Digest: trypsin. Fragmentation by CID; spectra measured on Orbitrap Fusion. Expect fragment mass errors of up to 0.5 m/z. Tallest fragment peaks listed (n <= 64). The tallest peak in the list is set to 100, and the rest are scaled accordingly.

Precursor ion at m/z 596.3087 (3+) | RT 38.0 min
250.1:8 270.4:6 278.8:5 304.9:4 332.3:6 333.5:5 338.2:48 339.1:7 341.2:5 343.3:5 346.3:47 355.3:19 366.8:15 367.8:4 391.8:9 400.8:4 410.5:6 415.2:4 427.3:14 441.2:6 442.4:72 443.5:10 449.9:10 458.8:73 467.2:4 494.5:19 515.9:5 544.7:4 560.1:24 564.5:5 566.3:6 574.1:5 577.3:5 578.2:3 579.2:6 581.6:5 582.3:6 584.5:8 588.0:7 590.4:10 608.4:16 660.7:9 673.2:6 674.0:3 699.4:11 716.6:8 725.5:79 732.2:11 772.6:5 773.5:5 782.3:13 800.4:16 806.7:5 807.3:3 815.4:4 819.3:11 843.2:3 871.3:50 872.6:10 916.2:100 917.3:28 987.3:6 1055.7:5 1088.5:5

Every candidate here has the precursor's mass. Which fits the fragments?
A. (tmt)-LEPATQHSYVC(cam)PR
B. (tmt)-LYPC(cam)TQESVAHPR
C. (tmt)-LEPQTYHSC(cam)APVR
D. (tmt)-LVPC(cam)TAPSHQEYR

D

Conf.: secure
Peaks accounted for: y2 338.2, b1 343.3, y5²⁺ 366.8, b6-H2O²⁺ 427.3, b2 442.4, b2+i 443.5, y7²⁺ 458.8, y3 467.2, y8²⁺ 494.5, y9²⁺ 544.7, y4-H2O 577.3, parent-H2O³⁺ 590.4, b10²⁺ 660.7, y11²⁺ 673.2, b4 699.4, b11-H2O²⁺ 716.6, b11²⁺ 725.5, y5 732.2, b5-H2O 782.3, b5 800.4, y6 819.3, b6 871.3, y7 916.2, y7+i 917.3, y8 987.3, b8 1055.7, y9 1088.5